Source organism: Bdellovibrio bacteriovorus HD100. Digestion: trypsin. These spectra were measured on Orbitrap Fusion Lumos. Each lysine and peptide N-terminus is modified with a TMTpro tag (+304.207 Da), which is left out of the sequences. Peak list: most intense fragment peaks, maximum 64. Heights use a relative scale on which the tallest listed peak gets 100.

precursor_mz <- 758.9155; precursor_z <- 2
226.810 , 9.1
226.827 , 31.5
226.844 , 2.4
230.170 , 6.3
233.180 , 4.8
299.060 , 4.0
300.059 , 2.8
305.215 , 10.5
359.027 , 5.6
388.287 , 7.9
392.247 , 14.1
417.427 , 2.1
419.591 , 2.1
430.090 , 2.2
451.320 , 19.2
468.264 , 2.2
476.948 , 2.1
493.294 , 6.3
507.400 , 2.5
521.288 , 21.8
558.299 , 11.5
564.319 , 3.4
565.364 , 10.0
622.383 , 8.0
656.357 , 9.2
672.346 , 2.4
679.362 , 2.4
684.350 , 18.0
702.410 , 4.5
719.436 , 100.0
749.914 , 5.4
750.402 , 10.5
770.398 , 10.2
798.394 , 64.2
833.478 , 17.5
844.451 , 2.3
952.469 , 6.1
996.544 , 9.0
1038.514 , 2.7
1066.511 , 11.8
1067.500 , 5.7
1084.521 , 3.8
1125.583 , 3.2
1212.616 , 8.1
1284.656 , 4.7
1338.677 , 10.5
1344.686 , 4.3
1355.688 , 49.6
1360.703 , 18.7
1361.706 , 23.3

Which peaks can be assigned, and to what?
- 451.320: y1 +K
- 565.364: y2 +N
- 622.383: y3 +G
- 719.436: y4 +P
- 833.478: y5 +N
- 996.544: y6 +Y
- 1125.583: y7 +E
- 392.247: b1 +S
- 521.288: b2 +E
- 684.350: b3 +Y
- 798.394: b4 +N
- 952.469: b6 +PG
- 1066.511: b7 +N
- 702.410: y4-NH3
- 493.294: a2
- 656.357: a3
- 770.398: a4
- 1038.514: a7
- 749.914: precursor-H2O^2
- 750.402: precursor-NH3^2
- 305.215: tag ion

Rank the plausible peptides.
SEYNPGNK
Confidence: very strong, 99%